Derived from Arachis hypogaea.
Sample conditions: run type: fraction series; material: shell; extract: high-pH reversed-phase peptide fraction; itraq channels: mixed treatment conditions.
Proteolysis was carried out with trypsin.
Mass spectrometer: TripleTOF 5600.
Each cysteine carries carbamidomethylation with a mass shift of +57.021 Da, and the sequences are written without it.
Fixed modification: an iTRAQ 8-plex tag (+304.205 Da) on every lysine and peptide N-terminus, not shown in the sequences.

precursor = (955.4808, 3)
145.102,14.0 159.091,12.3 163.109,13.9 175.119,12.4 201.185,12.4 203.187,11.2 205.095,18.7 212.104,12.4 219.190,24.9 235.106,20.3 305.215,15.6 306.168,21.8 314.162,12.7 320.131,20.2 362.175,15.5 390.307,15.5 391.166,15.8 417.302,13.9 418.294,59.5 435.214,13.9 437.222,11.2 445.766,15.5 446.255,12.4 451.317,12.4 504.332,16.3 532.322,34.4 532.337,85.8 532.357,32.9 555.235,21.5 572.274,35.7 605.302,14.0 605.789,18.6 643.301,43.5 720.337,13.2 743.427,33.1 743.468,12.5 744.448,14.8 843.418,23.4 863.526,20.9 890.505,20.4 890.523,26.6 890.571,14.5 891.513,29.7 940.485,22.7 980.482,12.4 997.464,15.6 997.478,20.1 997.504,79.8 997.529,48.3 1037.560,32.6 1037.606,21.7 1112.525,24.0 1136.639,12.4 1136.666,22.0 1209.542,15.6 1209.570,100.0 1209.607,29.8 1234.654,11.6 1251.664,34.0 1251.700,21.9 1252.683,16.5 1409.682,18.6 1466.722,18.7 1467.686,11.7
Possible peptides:
* INPNFFVDFGAEPDGPSLAHEMR, secure
PTMs: only the fixed ones; Chemical formula: C122[13C]7H190N33[15N]O38S; Theoretical neutral mass: 2863.3906 Da; Error: +10.4 ppm; Backbone bonds with an ion: 14 of 22; Precursor neutral mass: 2863.421 Da; Stretches of unproven order: P3-N4, F9-E12, S17-L18, A19-M22
Peak assignments: y1 at 175.119, y5 at 643.301, y7 at 843.418, y8 at 940.485, y9 at 997.478, y10 at 1112.525, y11 at 1209.570, b1 at 418.294, b2 at 532.337, b4 at 743.427, b5 at 890.505, b6 at 1037.560, b7 at 1136.639, b8 at 1251.664, y4-NH3 at 555.235, b8-NH3 at 1234.654, a1 at 390.307, int(PNFFVD) at 720.337